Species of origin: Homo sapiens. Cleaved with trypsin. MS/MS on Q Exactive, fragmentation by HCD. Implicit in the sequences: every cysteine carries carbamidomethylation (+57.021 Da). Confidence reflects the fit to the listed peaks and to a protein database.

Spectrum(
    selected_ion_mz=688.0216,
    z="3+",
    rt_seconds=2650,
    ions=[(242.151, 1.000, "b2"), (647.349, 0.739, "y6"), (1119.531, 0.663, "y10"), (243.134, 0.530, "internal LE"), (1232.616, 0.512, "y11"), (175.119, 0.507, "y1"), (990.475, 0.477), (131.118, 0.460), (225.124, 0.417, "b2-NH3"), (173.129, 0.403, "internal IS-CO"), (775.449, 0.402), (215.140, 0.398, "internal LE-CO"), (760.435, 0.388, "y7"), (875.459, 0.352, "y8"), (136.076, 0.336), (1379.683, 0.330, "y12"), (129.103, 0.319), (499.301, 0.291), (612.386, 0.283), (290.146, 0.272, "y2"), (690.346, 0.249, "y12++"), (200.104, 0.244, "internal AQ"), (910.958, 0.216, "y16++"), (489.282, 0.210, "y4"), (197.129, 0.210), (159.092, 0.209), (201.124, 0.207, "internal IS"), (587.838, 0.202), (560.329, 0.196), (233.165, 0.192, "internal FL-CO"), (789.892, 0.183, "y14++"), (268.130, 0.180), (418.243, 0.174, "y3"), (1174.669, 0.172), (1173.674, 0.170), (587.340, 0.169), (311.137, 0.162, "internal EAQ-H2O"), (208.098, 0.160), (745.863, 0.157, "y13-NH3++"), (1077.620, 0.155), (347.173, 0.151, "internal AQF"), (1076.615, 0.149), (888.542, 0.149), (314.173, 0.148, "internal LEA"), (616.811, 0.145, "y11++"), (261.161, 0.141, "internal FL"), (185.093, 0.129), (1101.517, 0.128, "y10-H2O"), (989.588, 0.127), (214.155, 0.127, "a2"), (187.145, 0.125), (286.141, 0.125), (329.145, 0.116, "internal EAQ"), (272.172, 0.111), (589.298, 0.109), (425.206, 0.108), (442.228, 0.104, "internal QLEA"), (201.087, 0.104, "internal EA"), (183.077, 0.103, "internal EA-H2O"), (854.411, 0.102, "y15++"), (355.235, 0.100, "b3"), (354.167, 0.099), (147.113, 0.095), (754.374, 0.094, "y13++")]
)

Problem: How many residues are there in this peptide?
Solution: A total of 18 residues.

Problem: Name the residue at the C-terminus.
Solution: Arginine (R).

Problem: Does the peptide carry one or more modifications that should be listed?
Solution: Yes, record deamidation on Q9.

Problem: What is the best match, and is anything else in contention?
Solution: LQLEAQFLQ[+0.9840]DDISAAKDR
Reliability: 0.99
Other contenders: none